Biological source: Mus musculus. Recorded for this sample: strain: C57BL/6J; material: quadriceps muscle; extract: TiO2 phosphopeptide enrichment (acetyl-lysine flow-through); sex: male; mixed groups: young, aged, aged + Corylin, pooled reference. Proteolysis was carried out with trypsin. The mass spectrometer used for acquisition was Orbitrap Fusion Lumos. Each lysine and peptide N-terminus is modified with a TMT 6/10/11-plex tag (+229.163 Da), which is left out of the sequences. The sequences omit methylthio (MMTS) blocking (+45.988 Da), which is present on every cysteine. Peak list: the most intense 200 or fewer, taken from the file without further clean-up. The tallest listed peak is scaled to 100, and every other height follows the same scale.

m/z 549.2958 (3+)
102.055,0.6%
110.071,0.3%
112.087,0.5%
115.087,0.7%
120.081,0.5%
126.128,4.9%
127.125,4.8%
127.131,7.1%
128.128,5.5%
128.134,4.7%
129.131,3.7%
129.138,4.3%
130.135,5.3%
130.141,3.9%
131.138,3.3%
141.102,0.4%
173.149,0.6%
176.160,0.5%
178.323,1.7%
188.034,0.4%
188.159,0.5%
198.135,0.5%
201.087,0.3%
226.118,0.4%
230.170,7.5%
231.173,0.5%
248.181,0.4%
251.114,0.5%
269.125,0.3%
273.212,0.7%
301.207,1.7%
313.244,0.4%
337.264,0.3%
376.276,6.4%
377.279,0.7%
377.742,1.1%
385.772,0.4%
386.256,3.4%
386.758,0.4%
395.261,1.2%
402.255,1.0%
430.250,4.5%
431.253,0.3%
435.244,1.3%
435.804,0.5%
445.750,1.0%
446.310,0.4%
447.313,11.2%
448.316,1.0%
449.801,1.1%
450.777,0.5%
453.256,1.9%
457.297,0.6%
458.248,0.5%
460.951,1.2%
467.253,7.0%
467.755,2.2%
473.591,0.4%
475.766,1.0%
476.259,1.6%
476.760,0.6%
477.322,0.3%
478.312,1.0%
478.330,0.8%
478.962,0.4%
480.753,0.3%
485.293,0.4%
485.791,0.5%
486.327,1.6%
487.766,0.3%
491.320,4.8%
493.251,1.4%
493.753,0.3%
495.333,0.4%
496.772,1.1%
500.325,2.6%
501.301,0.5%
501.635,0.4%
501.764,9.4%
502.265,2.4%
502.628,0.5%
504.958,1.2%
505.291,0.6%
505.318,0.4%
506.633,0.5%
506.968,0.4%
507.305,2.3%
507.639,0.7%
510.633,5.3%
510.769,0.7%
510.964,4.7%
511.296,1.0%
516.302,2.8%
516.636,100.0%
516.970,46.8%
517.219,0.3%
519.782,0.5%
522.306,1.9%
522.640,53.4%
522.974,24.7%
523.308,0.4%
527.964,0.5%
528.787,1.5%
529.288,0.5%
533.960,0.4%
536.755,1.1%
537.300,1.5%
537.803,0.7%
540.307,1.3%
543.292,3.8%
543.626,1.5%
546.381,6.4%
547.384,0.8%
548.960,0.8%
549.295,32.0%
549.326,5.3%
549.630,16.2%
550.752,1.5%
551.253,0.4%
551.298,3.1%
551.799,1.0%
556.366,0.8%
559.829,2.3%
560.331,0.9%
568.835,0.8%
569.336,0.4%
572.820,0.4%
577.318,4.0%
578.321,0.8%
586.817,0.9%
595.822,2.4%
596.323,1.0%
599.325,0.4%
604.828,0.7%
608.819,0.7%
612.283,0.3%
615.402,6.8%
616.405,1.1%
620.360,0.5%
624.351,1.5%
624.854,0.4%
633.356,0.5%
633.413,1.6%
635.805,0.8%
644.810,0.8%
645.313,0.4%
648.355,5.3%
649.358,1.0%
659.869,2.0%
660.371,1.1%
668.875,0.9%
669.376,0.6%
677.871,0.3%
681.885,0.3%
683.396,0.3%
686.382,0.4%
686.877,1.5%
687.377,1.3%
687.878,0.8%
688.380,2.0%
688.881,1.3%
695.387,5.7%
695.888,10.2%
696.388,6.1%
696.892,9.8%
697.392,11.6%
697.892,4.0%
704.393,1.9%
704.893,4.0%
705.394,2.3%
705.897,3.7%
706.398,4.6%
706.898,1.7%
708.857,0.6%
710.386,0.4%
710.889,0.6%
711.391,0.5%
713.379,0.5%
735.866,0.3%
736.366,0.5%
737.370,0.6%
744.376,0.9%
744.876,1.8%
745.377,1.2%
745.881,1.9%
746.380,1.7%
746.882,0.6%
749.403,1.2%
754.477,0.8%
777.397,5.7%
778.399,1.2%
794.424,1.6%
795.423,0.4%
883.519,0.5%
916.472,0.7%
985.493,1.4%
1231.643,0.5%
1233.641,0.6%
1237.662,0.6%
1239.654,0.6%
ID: AEFAERS[+79.9663]VAK
Confidence: almost certain
Intensity explained: 58%
Neutral mass: 1644.866 Da
Annotated peaks:
- 376.276: y1
- 447.313: y2
- 546.381: y3
- 713.379: y4
- 435.244: y5^2+
- 608.819: y8^2+
- 301.207: b1
- 430.250: b2
- 577.318: b3
- 648.355: b4
- 777.397: b5
- 467.253: b6^2+
- 635.805: b9^2+
- 615.402: y4-H3PO4
- 386.256: y5-H3PO4^2+
- 450.777: y6-H3PO4^2+
- 559.829: y8-H3PO4^2+
- 624.351: y9-H3PO4^2+
- 916.472: b6-NH3
- 458.248: b6-H2O^2+
- 501.764: b7-H3PO4^2+
- 551.298: b8-H3PO4^2+
- 586.817: b9-H3PO4^2+
- 273.212: a1
- 402.255: a2
- 620.360: a4
- 749.403: a5
- 516.636: precursor-H3PO4^3+
- 543.292: precursor-H2O^3+
- 549.295: precursor^3+
- 201.087: int AE
- 102.055: imm(E)
- 112.087: imm(R-NH3)
- 120.081: imm(F)
- 230.170: tag ion
- 126.128: reporter
- 127.125: reporter
- 127.131: reporter
- 128.128: reporter
- 128.134: reporter
- 129.131: reporter
- 129.138: reporter
- 130.135: reporter
- 130.141: reporter
- 131.138: reporter
- 231.173: tag ion 13C
- 377.279: y1 13C
- 386.758: y5-H3PO4^2+ 13C
- 431.253: b2 13C
- 448.316: y2 13C
- 467.755: b6^2+ 13C
- 502.265: b7-H3PO4^2+ 13C
- 516.970: precursor-H3PO4^3+ 13C
- 543.626: precursor-H2O^3+ 13C
- 547.384: y3 13C
- 549.630: precursor^3+ 13C
- 551.799: b8-H3PO4^2+ 13C
- 560.331: y8-H3PO4^2+ 13C
- 578.321: b3 13C
- 616.405: y4-H3PO4 13C
- 624.854: y9-H3PO4^2+ 13C
- 649.358: b4 13C
- 778.399: b5 13C